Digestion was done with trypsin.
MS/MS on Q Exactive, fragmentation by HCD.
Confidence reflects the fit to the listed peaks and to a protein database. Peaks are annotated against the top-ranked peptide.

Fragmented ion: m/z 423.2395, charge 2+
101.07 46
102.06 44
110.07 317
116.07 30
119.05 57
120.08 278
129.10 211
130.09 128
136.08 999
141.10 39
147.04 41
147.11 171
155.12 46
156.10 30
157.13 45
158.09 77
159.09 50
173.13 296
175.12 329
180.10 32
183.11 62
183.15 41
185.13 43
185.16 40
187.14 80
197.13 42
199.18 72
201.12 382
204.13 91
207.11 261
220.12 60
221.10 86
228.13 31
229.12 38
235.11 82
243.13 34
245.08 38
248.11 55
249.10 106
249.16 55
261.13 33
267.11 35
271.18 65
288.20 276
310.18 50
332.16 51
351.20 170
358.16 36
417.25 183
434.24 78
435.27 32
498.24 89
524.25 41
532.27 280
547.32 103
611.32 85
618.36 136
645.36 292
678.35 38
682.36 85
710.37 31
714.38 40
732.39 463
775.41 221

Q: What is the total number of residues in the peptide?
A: Number of residues: 7.

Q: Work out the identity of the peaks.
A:
ion	m/z
y6+	732.39
b2+	201.12
y1+	175.12
a2+	173.13
y5+	645.36
y4+	532.27
y2+	288.20
y3+	417.25
y1-NH3+	158.09
y2-NH3+	271.18
b2-H2O+	183.11
immonium E	102.06
y6-H2O+	714.38
int IDE	358.16

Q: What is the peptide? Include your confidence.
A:
  LSIDELR (confidence 0.98)

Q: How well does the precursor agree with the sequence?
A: Using the theoretical m/z of 423.2400, one obtains an error of -1.2 ppm.

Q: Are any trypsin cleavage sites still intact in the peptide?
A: Zero missed sites.

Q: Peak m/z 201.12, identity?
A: The peak at m/z 201.12 is b2+: the first 2 residues (LS), charge 1+.